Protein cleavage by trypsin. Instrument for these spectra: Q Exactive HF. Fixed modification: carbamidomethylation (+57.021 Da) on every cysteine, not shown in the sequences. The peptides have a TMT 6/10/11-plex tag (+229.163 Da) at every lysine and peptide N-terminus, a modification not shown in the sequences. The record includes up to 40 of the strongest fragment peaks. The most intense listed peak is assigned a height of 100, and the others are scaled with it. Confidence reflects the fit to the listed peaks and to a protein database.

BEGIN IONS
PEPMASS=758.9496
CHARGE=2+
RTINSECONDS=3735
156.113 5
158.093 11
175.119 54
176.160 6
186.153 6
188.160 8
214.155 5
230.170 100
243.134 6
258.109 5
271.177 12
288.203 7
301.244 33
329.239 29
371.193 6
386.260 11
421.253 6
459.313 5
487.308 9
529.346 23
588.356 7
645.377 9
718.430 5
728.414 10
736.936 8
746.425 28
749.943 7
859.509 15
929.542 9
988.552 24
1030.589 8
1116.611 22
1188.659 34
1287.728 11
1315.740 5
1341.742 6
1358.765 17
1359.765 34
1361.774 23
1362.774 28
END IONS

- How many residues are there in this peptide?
  The peptide has 12 residues.

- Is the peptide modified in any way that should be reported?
  None.

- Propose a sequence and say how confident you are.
  1) VGTTGTLEQILR	very high, 99%

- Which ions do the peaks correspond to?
  y1-NH3 158.093
y1 175.119
tag ion 230.170
internal LE 243.134
internal EQ 258.109
y2-NH3 271.177
y2 288.203
a1 301.244
b1 329.239
internal LEQ 371.193
b2 386.260
a3 459.313
b3 487.308
y4 529.346
b4 588.356
b5 645.377
a6 718.430
b6-H2O 728.414
b6 746.425
parent-H2O^2 749.943
b7 859.509
y8 929.542
b8 988.552
y9 1030.589
b9 1116.611
y11 1188.659

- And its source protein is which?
  IMP dehydrogenase related 2 (Synpcc7942_1831, Q31M58), residues 317 to 328 (other genes whose proteins hold it: 1).

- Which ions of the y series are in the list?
  y1, y2, y4, y8, y9 and y11.

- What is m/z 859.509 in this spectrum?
  The annotation at m/z 859.509 is b7, which stands for the first 7 residues (VGTTGTL), charge 1+.